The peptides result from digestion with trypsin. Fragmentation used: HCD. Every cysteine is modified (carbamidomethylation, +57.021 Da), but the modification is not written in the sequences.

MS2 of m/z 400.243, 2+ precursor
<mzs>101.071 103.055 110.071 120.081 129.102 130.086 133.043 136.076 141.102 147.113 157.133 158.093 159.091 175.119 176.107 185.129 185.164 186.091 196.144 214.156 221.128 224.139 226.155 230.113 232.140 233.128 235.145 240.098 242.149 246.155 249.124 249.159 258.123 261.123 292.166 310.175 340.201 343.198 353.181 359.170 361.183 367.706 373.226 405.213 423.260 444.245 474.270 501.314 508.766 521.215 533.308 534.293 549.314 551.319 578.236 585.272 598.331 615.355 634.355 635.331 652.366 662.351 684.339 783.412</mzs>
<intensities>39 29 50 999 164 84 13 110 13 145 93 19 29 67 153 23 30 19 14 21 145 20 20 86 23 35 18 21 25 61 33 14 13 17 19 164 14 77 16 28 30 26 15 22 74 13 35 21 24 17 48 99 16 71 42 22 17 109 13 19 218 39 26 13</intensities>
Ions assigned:
y1: 175.119
y4: 501.314
y5: 615.355
b2: 185.129
y1-NH3: 158.093
y5-NH3: 598.331
a2: 157.133
Ranking:
1. ALNNLVR - 25%
Observed mass: 798.471 Da